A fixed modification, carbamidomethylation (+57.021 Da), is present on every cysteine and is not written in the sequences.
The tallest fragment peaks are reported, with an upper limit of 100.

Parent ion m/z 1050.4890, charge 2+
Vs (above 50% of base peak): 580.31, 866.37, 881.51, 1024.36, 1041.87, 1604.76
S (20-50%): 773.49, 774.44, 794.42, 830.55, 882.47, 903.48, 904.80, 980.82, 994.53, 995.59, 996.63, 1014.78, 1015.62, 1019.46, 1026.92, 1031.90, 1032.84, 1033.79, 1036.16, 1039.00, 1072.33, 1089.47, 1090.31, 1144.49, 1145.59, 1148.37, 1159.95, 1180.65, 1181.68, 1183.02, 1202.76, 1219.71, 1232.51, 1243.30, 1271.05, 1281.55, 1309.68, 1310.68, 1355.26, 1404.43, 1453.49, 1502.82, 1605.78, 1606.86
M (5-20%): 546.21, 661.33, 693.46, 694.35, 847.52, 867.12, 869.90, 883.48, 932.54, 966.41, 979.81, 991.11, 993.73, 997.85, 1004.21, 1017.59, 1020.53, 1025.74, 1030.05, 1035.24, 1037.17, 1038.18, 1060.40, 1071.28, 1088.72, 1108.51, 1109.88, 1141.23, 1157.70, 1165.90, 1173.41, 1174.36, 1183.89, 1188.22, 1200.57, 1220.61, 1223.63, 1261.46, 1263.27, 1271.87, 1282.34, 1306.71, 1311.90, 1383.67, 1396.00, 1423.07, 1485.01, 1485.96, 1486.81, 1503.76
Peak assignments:
mz,ion
546.21,b5-17
580.31,y4
661.33,b6-17
693.46,y5
773.49,b7-18
794.42,y6
881.51,y7
882.47,y7 isotope
994.53,y8
1041.87,precursor-18^2+
1089.47,b9-17
1180.65,y9
1181.68,y9 isotope
1219.71,b10
1220.61,b10 isotope
1306.71,b11
1309.68,y10
1502.82,b13-18
Possible peptides:
1. QFTDADLEWLSTICCLK	99%
PTMs: only the fixed ones; Elemental formula: C92H142N22O30S2; Monoisotopic mass: 2098.9704 Da; Precursor mass error: -3.3 ppm; Bonds covered: 7 of 16; Neutral mass: 2098.963 Da; Order not shown by the fragments: Q1-L7, C14-K17

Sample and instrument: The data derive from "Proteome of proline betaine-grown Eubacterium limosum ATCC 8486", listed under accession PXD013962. Sample origin: Eubacterium limosum. Sample details: strain: ATCC 8486; material: cells; medium: defined medium with 50 mM proline betaine; treatment: growth substrate proline betaine. For digestion, trypsin was used. The mass spectrometer was Orbitrap Fusion. Fragment masses are of low resolution, good to about 0.5 m/z.